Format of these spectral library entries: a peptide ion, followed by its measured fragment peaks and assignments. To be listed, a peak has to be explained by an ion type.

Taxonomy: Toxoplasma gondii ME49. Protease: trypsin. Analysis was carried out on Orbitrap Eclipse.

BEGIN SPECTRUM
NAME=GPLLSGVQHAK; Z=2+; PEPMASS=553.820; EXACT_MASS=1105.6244
m/z,rel_int,Annotation
84.0440,58,Q-NH3 immonium
84.0803,41,K-NH3 immonium
86.0959,225,L/I immonium
101.0707,72,Q immonium
110.0704,85,H immonium
127.0860,376,a2
129.1016,94,y1-H2O
147.1123,66,y1
155.0810,746,b2
183.1488,49,internal PL-CO
209.1035,53,internal HA
211.1440,54,internal PL
218.1496,68,y2
240.1711,124,a3
250.1545,62,b3-H2O
268.1653,505,b3
353.2539,143,a4
355.2079,215,y3
381.2476,36,b4
465.2578,72,y4-H2O
466.2415,40,y4-NH3
483.2693,94,y4
525.3069,35,b6
582.3334,62,y5
622.3311,51,y6-NH3
639.3574,271,y6
708.3853,82,y7-H2O
726.3887,1000,y7
821.4637,55,y8-H2O
839.4728,623,y8
952.5566,232,y9
END SPECTRUM
Probability correct: 99%

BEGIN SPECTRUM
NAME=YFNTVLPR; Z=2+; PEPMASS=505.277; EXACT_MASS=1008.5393
m/z,rel_int,Annotation
86.0960,350,L/I immonium
87.0551,43,N immonium
120.0805,393,F immonium
136.0753,934,Y immonium
175.1189,137,y1
255.1440,96,y2-NH3
262.1179,36,internal FN
272.1715,143,y2
283.1443,534,a2
311.1385,125,b2
315.1672,36,internal NTV
385.2564,172,y3
484.3243,181,y4
585.3710,274,y5
681.4039,104,y6-H2O
682.3854,124,y6-NH3
699.4142,1000,y6
829.4558,69,y7-NH3
846.4808,272,y7
END SPECTRUM
Probability correct: 99%

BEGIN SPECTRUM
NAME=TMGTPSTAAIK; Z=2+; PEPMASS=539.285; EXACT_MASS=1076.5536
m/z,rel_int,Annotation
84.0806,32,K-NH3 immonium
86.0963,146,L/I immonium
104.0526,39,M immonium
129.1020,55,y1-H2O
130.0860,30,y1-NH3
147.1129,69,y1
157.0971,722,internal PS-CO
159.0764,67,internal GT
185.0926,32,internal PS
205.1007,829,a2
233.0959,310,b2
272.1065,31,b3-H2O
290.1178,150,b3
331.2347,54,y3
344.2065,92,y7(2+)
357.1773,27,internal PSTA
373.1552,83,b4-H2O
385.7260,62,y8-H2O(2+)
391.1664,54,b4
402.2722,51,y4
414.2361,107,y9-H2O(2+)
428.2152,136,internal PSTAA
479.7565,32,y10-H2O(2+)
503.3211,35,y5
530.2803,42,p-H2O(2+)
541.2993,90,internal PSTAAI
590.3519,57,y6
669.3917,31,y7-H2O
687.4044,870,y7
788.4526,86,y8
827.4625,195,y9-H2O
845.4736,1000,y9
976.5090,35,y10
END SPECTRUM
Probability correct: 99%